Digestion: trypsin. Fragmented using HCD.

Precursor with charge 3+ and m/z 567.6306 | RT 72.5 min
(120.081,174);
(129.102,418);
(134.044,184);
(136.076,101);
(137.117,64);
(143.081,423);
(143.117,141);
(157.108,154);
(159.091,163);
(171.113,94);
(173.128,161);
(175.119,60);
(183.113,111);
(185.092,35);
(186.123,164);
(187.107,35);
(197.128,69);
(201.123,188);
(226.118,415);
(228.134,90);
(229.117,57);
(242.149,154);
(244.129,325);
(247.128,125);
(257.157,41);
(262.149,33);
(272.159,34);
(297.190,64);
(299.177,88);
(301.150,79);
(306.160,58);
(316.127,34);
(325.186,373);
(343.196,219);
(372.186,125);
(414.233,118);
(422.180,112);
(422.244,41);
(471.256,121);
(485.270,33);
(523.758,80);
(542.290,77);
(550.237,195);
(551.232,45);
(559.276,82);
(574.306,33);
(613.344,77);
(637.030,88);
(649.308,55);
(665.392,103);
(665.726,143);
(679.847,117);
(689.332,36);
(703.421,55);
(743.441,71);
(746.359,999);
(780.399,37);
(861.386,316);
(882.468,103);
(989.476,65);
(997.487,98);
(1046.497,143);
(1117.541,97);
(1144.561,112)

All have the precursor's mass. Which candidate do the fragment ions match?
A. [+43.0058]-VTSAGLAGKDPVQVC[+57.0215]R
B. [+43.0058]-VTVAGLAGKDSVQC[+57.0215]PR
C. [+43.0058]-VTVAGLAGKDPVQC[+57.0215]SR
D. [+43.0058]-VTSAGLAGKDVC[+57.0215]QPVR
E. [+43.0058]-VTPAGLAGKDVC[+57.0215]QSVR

Candidate C. Compare the matched b and y ions: 3 for A, 14 for B, 18 for C, 4 for D and 4 for E.

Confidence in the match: 99%
Peak assignments: 143.081 (b1) | 143.117 (VA-CO internal) | 157.108 (y1-H2O) | 171.113 (VA internal) | 173.128 (TV-CO internal) | 175.119 (y1) | 183.113 (TV-H2O internal) | 186.123 (GK internal) | 197.128 (PV internal) | 201.123 (TV internal) | 226.118 (b2-H2O) | 228.134 (VQ internal) | 242.149 (AGL internal) | 244.129 (b2) | 262.149 (y2) | 272.159 (TVA internal) | 301.150 (GKD internal) | 325.186 (b3-H2O) | 343.196 (b3) | 372.186 (AGKD internal) | 414.233 (b4) | 422.180 (y3) | 471.256 (b5) | 523.758 (y9 2+) | 550.237 (y4) | 559.276 (y10 2+) | 649.308 (y5) | 679.847 (y13 2+) | 746.359 (y6) | 861.386 (y7) | 989.476 (y8) | 1046.497 (y9) | 1117.541 (y10)